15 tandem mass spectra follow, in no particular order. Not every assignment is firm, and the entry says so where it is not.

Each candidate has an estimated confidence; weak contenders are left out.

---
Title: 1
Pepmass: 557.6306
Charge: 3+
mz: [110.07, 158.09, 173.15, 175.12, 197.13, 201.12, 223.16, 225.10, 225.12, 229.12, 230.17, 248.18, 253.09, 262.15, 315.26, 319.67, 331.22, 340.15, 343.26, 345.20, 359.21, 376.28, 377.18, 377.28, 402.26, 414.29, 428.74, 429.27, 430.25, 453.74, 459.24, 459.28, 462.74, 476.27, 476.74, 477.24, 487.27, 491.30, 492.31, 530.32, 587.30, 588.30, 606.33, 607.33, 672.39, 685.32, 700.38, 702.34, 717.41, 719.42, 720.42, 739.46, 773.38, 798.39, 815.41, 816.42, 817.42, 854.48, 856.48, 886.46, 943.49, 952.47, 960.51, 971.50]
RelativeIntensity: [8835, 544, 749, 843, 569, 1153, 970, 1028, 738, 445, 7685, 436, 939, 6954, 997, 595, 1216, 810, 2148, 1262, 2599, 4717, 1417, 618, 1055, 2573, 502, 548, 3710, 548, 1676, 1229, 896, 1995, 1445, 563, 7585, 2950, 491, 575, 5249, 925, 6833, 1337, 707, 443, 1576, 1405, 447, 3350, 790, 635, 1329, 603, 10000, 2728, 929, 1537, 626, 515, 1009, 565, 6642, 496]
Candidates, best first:
* [+229.1629]-DIEIDALS[+79.9663]Q[+0.9840]K[+229.1629]	likely, 75%
* [+229.1629]-DIEIDALS[+79.9663]QK[+229.1629] isolated at M+1	long shot, 20%
Fragment assignments, assuming the first:
b5	815.41
y2-H2O	487.27
b3	587.30
y1	376.28
a2	430.25
b7-H2O++	491.30
b5 M+1	816.42
y1-NH3	359.21
b4	700.38
y1 M+1	377.18
b1	345.20
y2++	253.09
b3 M+1	588.30
y3	672.39
y5	856.48
b6	886.46
y5++	428.74
y6	971.50

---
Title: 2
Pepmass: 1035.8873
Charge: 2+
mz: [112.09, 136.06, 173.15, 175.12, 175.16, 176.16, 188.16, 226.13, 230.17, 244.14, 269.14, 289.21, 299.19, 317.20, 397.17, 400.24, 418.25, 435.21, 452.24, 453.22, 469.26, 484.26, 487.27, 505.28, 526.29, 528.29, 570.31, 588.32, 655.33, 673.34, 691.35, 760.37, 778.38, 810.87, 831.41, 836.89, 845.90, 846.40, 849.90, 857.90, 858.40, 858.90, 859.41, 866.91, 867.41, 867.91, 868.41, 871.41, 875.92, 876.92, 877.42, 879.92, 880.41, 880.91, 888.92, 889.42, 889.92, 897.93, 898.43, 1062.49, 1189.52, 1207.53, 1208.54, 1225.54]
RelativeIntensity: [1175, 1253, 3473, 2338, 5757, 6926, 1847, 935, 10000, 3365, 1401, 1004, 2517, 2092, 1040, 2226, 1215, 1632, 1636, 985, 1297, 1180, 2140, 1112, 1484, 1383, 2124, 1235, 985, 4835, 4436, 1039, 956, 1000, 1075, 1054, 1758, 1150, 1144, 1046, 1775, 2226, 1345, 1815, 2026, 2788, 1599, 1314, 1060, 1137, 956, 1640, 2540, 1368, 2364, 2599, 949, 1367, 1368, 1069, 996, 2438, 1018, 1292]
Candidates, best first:
* [+229.1629]-STSADSASSSDT[+79.9663]S[+79.9663]RS[+79.9663]R	likely, 75%
Fragment assignments:
y1	175.16
b5-H2O	673.34
b5	691.35
y2-H3PO4	244.14
b11-H2O	1207.53
b2-H2O or y3-H3PO4	400.24
b3-H2O	487.27
b1	317.20
b11	1225.54
b2	418.25
b3	505.28
b7-H2O	831.41
b6-H2O	760.37
b11-H2O M+1	1208.54
a1	289.21
b6	778.38

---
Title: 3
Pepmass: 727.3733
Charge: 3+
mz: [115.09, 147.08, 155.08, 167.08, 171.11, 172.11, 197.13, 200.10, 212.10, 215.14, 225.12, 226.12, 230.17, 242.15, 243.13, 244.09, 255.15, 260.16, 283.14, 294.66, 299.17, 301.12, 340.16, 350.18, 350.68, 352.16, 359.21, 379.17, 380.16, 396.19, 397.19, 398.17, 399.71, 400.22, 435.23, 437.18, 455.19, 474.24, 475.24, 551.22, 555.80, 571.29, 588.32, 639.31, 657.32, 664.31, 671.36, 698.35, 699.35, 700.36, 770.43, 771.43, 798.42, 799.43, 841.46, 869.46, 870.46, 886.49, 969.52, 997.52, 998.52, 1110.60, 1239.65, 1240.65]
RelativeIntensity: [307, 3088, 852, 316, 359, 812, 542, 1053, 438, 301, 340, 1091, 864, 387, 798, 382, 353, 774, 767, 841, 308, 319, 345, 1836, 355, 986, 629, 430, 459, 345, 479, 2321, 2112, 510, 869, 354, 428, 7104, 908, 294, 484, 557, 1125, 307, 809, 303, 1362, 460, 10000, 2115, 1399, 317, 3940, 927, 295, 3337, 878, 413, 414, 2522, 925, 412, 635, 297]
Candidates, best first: unknown

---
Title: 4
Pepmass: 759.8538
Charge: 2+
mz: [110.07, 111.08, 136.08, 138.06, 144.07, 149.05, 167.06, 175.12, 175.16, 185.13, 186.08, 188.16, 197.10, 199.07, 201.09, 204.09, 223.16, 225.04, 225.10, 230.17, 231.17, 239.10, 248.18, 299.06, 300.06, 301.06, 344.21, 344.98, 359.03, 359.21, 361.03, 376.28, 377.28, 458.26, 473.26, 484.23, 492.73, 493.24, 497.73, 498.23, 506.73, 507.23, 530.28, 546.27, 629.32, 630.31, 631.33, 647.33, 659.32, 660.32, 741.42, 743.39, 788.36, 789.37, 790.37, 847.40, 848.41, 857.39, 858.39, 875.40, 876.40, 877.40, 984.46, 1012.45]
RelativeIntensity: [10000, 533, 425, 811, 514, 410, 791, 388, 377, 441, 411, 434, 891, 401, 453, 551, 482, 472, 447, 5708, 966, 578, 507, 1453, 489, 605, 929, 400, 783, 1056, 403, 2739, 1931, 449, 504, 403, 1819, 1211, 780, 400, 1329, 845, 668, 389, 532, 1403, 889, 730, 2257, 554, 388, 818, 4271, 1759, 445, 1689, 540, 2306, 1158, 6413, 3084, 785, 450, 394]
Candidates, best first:
* [+229.1629]-FDQ[+0.9840]S[+79.9663]SHMK[+229.1629]	likely, 65%
* [+229.1629]-FDQ[+0.9840]SS[+79.9663]HMK[+229.1629]	long shot, 15%
Fragment assignments, assuming the first:
Imm-H	110.07
b5	875.40
b4	788.36
b5 M+1	876.40
y1	376.28
b5-H2O	857.39
b1	377.28
b4 M+1	789.37
a5	847.40
b6++	506.73
y1-NH3	359.21
a6	984.46
b6	1012.45

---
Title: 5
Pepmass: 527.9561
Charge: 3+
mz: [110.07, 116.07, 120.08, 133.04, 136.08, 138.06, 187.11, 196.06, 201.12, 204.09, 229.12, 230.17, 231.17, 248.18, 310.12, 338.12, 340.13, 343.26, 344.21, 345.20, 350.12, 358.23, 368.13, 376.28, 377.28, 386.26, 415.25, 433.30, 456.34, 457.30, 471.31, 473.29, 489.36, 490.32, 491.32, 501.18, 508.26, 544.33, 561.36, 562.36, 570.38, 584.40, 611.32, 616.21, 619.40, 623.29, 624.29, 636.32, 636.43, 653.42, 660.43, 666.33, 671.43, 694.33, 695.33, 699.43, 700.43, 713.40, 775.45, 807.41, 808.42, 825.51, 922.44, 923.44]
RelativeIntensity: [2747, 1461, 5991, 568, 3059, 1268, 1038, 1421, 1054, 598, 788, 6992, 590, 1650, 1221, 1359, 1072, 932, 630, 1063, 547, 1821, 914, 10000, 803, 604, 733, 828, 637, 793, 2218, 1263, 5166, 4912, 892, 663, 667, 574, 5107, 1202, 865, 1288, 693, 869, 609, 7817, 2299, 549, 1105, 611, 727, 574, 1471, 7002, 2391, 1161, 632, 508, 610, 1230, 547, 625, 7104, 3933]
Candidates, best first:
* [+229.1629]-ILAS[+79.9663]VQ[+0.9840]HM[+15.9949]K[+229.1629]	toss-up, 50%
* [+229.1629]-QDPRRWGNPAR	long shot, 5%
Fragment assignments, assuming the first:
y1	376.28
b6	922.44
b4	694.33
b6 M+1	923.44
Imm-H	110.07
b4 M+1	695.33
y1-H2O	358.23
b1	343.26
y1 M+1	377.28
y3	660.43
y8-H2O++	611.32
b2	456.34
b5-H2O	775.45

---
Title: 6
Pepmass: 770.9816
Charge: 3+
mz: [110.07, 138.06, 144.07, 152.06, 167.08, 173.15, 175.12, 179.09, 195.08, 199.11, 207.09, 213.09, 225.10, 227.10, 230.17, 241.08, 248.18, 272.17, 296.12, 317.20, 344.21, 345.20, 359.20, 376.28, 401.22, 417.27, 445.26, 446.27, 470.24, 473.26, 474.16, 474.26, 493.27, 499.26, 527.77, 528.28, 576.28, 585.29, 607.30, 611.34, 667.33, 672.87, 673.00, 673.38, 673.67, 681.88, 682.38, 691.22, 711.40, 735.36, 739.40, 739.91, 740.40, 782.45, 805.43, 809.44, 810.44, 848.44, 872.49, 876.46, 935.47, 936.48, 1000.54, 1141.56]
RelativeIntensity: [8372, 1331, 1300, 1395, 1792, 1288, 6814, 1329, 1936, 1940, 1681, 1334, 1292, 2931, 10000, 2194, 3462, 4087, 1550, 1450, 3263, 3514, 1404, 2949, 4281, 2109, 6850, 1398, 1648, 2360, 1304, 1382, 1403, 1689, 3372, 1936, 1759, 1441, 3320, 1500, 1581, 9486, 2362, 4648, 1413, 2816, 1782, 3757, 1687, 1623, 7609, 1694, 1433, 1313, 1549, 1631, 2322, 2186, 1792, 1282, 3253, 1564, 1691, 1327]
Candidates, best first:
* [+229.1629]-NTPS[+79.9663]QHS[+79.9663]HSIQHS[+79.9663]PER	likely, 75%
* [+229.1629]-NTPSQHS[+79.9663]HS[+79.9663]IQHS[+79.9663]PER	long shot, 15%
* [+229.1629]-NTPS[+79.9663]QHSHS[+79.9663]IQHS[+79.9663]PER	long shot, 5%
From protein: Bcl-2-associated transcription factor 1 (Bclaf1, Q8K019)
Location: 255-270
Species: Mus musculus
Fragment assignments, assuming the first:
Imm-H	110.07
b5-H3PO4	739.40
b2	445.26
y1	175.12
y3	401.22
b10-H3PO4++ or b4-H2O	691.22
y8+++	345.20
y5-H3PO4	607.30
b1	344.21
y15-H3PO4++ or y8-H3PO4	935.47
y7-H3PO4	848.44
a2 or y6++	417.27
b12++	872.49
b10++	739.91
y4-H3PO4	470.24
y6-H3PO4	735.36
b4-H3PO4	611.34
b2 M+1	446.27
b7	1141.56
b6-H3PO4 or y13-H2O++	876.46

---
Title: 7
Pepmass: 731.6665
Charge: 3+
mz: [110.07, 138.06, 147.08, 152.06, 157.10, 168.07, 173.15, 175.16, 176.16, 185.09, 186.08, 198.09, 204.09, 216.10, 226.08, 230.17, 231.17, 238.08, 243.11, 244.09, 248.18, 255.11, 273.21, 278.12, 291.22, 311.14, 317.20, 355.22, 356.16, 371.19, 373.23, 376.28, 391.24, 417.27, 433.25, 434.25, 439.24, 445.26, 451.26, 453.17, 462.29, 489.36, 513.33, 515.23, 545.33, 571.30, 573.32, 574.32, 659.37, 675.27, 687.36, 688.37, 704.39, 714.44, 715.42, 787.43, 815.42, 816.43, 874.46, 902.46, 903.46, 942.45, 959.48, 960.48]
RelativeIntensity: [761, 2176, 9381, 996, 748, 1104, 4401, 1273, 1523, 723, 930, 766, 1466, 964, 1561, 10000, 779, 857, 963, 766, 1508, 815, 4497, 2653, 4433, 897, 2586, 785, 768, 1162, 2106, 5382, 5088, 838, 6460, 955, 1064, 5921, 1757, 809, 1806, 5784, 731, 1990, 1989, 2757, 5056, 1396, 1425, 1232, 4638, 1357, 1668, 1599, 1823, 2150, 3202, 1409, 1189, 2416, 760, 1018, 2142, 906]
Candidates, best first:
* [+229.1629]-SRVN[+0.9840]QSVGPC[+57.0215]HS[+79.9663]DLGNR	toss-up, 55%
* [+229.1629]-SR[+0.9840]VNQSVGPC[+57.0215]HS[+79.9663]DLGNR	long shot, 35%
Fragment assignments, assuming the first:
y4++	230.17
a2	445.26
b4	687.36
b5	815.42
b1	317.20
b6	902.46
a5	787.43
a4	659.37
b5 M+1	816.43
b4 M+1	688.37
y1	175.16
a6	874.46
y6++	371.19
Imm-H	110.07
b6 M+1	903.46
y1-H2O	157.10

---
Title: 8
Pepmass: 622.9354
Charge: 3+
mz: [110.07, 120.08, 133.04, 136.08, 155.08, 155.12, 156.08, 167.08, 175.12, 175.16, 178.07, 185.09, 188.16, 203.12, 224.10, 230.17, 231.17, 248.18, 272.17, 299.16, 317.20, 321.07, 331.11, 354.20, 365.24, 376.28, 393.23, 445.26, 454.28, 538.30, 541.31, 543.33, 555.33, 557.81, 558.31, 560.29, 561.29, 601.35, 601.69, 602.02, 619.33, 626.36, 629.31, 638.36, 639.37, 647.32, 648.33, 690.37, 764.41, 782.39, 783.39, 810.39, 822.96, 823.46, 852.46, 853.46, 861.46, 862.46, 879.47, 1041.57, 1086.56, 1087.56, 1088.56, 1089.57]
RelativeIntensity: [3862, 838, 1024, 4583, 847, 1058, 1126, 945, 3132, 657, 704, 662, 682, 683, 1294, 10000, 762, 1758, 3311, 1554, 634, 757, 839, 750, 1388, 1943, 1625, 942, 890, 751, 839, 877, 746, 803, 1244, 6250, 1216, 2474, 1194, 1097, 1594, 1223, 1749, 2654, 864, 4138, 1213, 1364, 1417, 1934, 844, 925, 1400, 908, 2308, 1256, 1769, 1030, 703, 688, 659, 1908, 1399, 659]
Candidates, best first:
* [+229.1629]-SQDSYPGS[+79.9663]PSLS[+79.9663]PR	toss-up, 45%
* [+229.1629]-SQDSY[+79.9663]PGSPSLS[+79.9663]PR	long shot, 30%
* [+229.1629]-SQDSYPGS[+79.9663]PS[+79.9663]LSPR	long shot, 15%
* [+229.1629]-SQDS[+79.9663]YPGSPSLS[+79.9663]PR	long shot, 5%
From protein: Ran-binding protein 10 (Ranbp10, Q6VN19)
Location: 358-371
Species: Mus musculus
Fragment assignments, assuming the first:
b3	560.29
Imm-Y	136.08
b4	647.32
y2	272.17
y1	175.12
y6-H3PO4	638.36
a5	782.39
b4-H2O	629.31
a4	619.33
b3 M+1	561.29
b4 M+1	648.33
b2	445.26
b5	810.39
y4-H3PO4	454.28
b3-NH3	543.33
y5-H3PO4	541.31
a6	879.47
b1	317.20

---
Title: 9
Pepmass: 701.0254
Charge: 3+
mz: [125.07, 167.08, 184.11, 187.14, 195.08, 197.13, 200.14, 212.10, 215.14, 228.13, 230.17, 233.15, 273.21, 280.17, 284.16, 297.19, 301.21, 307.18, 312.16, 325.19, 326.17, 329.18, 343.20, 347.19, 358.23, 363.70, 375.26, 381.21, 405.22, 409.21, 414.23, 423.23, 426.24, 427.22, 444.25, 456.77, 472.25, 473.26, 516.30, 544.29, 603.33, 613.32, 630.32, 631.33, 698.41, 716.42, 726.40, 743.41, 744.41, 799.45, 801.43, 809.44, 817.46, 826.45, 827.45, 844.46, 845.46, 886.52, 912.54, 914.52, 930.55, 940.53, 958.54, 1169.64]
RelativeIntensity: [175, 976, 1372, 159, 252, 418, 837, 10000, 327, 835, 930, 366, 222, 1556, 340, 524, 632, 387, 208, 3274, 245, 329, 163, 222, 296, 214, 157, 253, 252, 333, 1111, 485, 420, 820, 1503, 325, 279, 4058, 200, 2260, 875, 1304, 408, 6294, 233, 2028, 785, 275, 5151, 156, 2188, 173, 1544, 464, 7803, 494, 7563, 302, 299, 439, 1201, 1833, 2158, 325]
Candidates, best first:
* [+229.1629]-VTISNTLMDDT[+79.9663]IITVR	likely, 80%
Fragment assignments:
b6-H2O or y14-H2O++	827.45
b6	845.46
b5	744.41
b7	958.54
a5	716.42
b7-H2O	940.53
a6	817.46
a7	930.55
b5-H2O	726.40
b1	329.18
y3-NH3	358.23
y3	375.26
y7-H3PO4	799.45

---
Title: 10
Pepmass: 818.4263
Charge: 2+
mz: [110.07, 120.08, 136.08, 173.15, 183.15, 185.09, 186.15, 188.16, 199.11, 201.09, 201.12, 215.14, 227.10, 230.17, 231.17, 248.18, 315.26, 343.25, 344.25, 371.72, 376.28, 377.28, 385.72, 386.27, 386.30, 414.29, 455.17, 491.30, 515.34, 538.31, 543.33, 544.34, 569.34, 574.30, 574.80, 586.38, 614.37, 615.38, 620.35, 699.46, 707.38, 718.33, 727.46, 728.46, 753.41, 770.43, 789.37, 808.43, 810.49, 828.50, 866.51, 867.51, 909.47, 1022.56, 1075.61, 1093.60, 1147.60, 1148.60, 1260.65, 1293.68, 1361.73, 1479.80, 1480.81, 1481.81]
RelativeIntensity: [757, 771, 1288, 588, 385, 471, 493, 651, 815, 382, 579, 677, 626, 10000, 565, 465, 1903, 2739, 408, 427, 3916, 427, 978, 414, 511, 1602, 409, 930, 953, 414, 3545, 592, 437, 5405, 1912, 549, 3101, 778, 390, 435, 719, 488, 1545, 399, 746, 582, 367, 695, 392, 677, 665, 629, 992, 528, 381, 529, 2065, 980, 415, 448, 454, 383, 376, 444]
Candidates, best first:
* [+229.1629]-LAC[+57.0215]YQ[+0.9840]RGT[+79.9663]K[+229.1629]	very likely, 85%
Fragment assignments:
b3	574.30
y1	376.28
y3	614.37
b1	343.25
a1	315.26
b2	414.29
Imm-Y	136.08
y4++	385.72
y3 M+1	615.38
y4-NH3	753.41
b5	866.51
y4	770.43
b6	1022.56
a2	386.30
y8	1293.68
y1 M+1	377.28
b8	1260.65

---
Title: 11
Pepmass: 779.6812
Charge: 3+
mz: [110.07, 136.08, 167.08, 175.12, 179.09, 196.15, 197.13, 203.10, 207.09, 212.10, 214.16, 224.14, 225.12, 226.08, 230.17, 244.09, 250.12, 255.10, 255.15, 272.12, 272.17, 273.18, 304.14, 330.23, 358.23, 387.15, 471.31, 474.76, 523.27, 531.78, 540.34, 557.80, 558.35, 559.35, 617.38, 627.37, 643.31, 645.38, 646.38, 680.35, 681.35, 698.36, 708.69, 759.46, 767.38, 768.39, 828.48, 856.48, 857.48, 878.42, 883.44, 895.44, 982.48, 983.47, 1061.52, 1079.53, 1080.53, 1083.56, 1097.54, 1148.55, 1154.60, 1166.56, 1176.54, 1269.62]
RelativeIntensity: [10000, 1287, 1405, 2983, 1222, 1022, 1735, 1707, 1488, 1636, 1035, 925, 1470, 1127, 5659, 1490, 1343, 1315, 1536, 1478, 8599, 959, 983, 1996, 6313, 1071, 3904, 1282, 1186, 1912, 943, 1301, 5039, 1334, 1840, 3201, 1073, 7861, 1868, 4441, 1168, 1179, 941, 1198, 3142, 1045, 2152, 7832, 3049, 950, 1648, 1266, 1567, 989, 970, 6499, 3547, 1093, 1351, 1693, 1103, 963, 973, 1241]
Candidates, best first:
* [+229.1629]-QLSSPNHS[+79.9663]PSQSPNQS[+79.9663]PR	toss-up, 55%
* [+229.1629]-QLSSPNHS[+79.9663]PSQS[+79.9663]PNQSPR	long shot, 35%
From protein: Formin-2 (Fmn2, Q9JL04)
Location: 402-419
Species: Mus musculus
Fragment assignments, assuming the first:
Imm-H	110.07
y2	272.17
b4	645.38
b6	856.48
y10-H3PO4	1079.53
b1	358.23
b3	558.35
y6-H3PO4	680.35
b2	471.31
b4-H2O	627.37
y7-H3PO4	767.38
b6 M+1	857.48
y1	175.12
a6	828.48
a1	330.23
b8-H3PO4++ or y9-H2O++	531.78
b4 M+1	646.38
y9-H3PO4	982.48
y2-NH3	255.15
b3 M+1	559.35
y8-H3PO4	895.44
y7-H3PO4 M+1	768.39
y9-H3PO4 M+1	983.47
b3-H2O or y10-H3PO4++	540.34

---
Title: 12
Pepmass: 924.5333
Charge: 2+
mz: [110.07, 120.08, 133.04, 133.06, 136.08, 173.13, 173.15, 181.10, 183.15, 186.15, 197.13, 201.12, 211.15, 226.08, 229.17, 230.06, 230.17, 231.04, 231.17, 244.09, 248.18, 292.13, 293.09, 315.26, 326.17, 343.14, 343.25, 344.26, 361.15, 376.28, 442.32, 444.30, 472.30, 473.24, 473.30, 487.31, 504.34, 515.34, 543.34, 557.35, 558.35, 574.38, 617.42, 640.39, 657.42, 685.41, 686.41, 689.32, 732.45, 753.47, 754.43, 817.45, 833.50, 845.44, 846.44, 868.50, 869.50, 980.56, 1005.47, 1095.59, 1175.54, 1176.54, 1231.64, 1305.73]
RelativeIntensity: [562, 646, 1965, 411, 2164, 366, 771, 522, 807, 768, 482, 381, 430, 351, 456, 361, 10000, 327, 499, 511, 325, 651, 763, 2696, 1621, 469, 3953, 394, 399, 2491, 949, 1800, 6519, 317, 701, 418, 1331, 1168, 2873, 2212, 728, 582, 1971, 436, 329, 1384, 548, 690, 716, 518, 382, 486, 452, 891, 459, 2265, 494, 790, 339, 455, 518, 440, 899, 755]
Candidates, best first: unassigned

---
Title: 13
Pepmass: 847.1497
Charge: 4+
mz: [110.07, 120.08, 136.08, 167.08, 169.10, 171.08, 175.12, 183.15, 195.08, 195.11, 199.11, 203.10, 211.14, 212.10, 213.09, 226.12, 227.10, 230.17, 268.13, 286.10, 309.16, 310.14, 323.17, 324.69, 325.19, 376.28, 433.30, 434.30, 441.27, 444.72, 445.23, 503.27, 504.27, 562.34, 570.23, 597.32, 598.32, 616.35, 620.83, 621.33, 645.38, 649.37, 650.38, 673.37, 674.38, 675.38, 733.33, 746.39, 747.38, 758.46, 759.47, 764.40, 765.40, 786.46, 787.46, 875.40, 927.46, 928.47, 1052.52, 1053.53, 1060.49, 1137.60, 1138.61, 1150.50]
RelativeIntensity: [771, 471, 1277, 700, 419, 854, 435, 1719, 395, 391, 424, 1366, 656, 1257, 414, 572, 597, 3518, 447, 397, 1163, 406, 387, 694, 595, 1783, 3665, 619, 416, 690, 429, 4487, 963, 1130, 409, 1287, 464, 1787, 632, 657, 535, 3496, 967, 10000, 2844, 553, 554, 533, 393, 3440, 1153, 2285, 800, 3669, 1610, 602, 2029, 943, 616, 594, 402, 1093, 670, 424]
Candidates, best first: no confident match

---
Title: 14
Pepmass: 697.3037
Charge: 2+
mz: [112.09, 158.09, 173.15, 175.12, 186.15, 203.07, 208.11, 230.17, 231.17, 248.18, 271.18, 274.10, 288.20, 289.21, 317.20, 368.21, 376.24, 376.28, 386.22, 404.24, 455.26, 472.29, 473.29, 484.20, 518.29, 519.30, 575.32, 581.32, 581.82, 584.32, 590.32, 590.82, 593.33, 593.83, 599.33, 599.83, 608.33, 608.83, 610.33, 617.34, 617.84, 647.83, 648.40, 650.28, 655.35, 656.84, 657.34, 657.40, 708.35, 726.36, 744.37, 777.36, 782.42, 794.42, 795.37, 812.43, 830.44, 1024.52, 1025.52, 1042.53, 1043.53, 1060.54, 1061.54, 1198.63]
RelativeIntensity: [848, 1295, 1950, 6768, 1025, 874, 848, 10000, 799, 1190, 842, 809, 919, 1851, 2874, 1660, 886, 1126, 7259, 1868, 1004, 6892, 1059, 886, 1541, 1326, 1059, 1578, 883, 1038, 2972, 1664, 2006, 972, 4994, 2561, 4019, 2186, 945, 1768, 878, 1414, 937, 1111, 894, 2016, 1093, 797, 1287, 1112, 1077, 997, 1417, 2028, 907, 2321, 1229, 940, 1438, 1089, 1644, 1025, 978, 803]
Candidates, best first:
* [+229.1629]-SS[+79.9663]PSSS[+79.9663]PSLR	toss-up, 60%
* [+229.1629]-SSPS[+79.9663]SS[+79.9663]PSLR	long shot, 10%
* [+229.1629]-SS[+79.9663]PSSSPS[+79.9663]LR	long shot, 10%
* [+229.1629]-SSPSS[+79.9663]S[+79.9663]PSLR	long shot, 10%
From protein: Protein Aster-A (Gramd1a, Q8VEF1)
Location: 11-20
Species: Mus musculus
Fragment assignments, assuming the first:
b2-H3PO4	386.22
y4	472.29
y1	175.12
b1	317.20
y8-H3PO4	812.43
a1	289.21
b3	581.32
y1-NH3	158.09
y6-H2O	708.35
y6	726.36
b4-H2O	650.28
b5-H3PO4	657.34
y4 M+1	473.29
y4-NH3	455.26
prec-H3PO4++	648.40
y2	288.20
b2	484.20
y2-NH3 or y5-H3PO4++	271.18

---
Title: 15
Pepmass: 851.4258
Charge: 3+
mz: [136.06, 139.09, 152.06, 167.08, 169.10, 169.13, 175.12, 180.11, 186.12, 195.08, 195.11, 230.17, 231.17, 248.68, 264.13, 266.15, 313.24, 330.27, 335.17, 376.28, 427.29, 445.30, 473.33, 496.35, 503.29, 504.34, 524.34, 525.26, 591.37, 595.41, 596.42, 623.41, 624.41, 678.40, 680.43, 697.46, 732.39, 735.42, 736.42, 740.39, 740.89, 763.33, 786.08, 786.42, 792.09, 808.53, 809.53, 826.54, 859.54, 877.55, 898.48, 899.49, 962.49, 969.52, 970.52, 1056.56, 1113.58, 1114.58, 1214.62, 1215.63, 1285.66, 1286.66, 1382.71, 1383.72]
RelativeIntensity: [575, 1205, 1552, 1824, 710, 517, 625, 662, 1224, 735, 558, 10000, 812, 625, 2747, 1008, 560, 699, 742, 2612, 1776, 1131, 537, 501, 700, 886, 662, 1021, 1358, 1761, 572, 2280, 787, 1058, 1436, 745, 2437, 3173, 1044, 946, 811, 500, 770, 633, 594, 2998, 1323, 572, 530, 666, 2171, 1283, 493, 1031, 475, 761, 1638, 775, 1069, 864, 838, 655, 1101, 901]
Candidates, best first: no peptide assigned

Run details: The sample was taken from Mus musculus. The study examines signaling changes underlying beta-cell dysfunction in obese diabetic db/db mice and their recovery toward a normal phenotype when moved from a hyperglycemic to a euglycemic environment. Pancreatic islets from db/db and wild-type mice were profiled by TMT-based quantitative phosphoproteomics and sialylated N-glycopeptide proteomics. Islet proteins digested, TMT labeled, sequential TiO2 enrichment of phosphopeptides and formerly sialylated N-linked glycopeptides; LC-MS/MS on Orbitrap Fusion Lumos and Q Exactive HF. Fragment tolerance: 0.5 m/z.